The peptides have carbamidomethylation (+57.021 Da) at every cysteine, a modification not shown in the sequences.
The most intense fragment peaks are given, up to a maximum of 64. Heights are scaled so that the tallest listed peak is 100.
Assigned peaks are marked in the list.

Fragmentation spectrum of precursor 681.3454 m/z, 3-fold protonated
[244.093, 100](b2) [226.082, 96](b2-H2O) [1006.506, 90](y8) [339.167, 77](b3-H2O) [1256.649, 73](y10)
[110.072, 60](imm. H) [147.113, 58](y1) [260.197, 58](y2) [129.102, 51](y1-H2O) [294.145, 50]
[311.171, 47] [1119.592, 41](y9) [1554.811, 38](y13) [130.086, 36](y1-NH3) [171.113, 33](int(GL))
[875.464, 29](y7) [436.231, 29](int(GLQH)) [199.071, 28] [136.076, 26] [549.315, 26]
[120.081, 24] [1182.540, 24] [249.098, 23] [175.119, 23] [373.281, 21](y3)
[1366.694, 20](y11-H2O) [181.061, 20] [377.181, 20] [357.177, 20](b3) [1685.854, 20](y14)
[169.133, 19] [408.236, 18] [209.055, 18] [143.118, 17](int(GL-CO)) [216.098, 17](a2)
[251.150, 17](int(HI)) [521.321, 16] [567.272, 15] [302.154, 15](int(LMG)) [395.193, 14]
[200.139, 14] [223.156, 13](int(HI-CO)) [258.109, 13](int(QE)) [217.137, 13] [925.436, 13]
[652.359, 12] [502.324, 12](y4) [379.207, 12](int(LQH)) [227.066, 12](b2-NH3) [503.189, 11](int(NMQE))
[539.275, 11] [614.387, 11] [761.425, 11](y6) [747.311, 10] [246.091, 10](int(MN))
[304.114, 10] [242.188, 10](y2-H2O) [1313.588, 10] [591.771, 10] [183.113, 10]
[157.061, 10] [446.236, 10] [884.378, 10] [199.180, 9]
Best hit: ENLMGLQHIMNMQEILK (very strong)
PTMs: none
Formula: C87H148N24O26S3
Monoisotopic mass: 2041.0159 Da
Precursor error: -0.7 ppm
Explained intensity: 66%
Backbone bonds with an ion: 12 of 16
Measured neutral mass: 2041.014 Da

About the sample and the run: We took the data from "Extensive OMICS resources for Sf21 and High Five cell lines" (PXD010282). Species in the dataset: Spodoptera frugiperda and Trichoplusia ni. Experimental condition: strain: Sf21; material: cells; extract: tryptic peptides, high pH reversed-phase prefractionated; method: MaxQuant Andromeda peak list, HCD FTMS. Proteolysis was carried out with trypsin. Fragments with a clear isotope pattern were recalculated as singly charged ions.